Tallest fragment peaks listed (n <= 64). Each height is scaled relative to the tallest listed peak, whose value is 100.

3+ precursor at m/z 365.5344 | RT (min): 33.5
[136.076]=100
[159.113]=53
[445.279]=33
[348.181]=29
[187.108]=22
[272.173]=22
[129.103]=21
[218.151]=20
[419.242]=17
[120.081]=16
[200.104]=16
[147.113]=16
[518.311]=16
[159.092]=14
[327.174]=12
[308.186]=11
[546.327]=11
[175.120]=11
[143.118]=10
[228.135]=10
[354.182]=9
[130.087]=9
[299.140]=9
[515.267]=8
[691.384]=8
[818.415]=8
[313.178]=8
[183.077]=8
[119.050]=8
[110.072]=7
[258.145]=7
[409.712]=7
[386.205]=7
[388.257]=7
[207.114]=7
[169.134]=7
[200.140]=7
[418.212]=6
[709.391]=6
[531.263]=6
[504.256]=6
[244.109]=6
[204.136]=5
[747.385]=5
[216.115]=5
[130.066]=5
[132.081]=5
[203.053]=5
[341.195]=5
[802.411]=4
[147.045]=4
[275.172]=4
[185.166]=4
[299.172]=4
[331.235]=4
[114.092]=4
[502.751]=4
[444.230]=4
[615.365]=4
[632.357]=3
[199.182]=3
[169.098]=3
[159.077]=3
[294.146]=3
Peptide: SVAQYTGGIAK, probability 99%
PTMs: none
Intensity explained: 53%
Bond coverage: 9 of 10
Species: Homo sapiens
Measured neutral mass: 1093.581 Da
Peak annotations:
129.103	y1-H2O
130.087	y1-NH3
136.076	immonium Y
147.113	y1
159.077	internal-TG
159.113	a2
169.098	b2-H2O
187.108	b2
200.104	internal-AQ
200.140	y2-H2O
218.151	y2
228.135	internal-GGI
258.145	b3
299.172	internal-VAQ
331.235	y3
386.205	b4
388.257	y4
445.279	y5
531.263	b5-H2O
546.327	y6
691.384	y7-H2O
709.391	y7

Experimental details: The sample material stems from Homo sapiens. Enzyme: trypsin. Ions fragmented via HCD.